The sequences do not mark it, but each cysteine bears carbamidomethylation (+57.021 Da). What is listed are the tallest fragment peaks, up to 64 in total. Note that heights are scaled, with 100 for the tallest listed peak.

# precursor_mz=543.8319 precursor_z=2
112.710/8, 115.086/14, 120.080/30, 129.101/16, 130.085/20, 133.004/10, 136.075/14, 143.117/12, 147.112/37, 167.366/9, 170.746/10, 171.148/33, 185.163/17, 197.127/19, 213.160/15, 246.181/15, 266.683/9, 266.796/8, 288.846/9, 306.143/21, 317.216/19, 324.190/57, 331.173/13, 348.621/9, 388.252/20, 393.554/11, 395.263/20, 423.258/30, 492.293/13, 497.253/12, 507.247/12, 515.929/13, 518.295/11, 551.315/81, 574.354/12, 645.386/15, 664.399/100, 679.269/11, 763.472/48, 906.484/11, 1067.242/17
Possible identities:
1) [Gln->pyro-Glu]-QIVVIYAAVK - 99%
Precursor mass error: +0.7 ppm | Source protein: ATP synthase subunit alpha, mitochondrial (ATPA, P26854) | Species: Marchantia polymorpha | Measured neutral mass: 1085.649 Da | Residues the ladder does not order: Q1-V3
Matched peaks: y1 (147.112); y2 (246.181); y3 (317.216); y4 (388.252); y5 (551.315); y6 (664.399); y7 (763.472); b3 (324.190); b4 (423.258); y1-H2O (129.101); y1-NH3 (130.085); a2 (197.127); a4 (395.263); internal IV-CO (185.163); internal IV (213.160); internal YAA (306.143); imm. Y (136.075)

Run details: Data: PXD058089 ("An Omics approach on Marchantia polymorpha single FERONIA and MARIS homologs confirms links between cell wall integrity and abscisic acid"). The sample analysed here came from Marchantia polymorpha. Conditions of this sample: run type: fraction series; material: thallus with rhizoids; pooled conditions: Tak-1, Tak-2, Mpfer-1, Mpmri-1; extract: strong cation exchange fractionation; fraction: SCX fraction 6. The sample was digested using trypsin. Spectra were acquired by HCD fragmentation; the instrument was Q Exactive Plus.